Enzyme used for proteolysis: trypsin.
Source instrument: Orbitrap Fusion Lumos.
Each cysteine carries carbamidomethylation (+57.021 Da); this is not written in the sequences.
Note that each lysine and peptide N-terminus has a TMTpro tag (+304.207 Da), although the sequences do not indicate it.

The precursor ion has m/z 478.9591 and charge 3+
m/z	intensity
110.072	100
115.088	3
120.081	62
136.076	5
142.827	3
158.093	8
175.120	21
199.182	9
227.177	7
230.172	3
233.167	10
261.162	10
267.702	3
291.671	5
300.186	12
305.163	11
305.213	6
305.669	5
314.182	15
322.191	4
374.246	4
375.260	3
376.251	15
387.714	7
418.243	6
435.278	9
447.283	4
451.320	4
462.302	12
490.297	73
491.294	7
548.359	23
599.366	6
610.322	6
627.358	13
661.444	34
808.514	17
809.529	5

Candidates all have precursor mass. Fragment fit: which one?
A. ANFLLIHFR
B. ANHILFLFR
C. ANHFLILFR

ANHFLILFR, option C. b and y ions with a match: 4 for A, 9 for B and 11 for C.

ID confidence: 0.99
Peak annotations: 175.120 y_1+; 322.191 y_2+; 435.278 y_3+; 548.359 y_4+; 661.444 y_5+; 808.514 y_6+; 376.251 b_1+; 490.297 b_2+; 627.358 b_3+; 314.182 b_3++; 387.714 b_4++; 158.093 y_1-NH3+; 305.163 y_2-NH3+; 418.243 y_3-NH3+; 305.669 b_3-NH3++; 462.302 a_2+; 599.366 a_3+; 199.182 internal LI-CO; 227.177 internal LI; 233.167 internal FL-CO; 261.162 internal FL; 374.246 internal FLI; 110.072 immonium H; 120.081 immonium F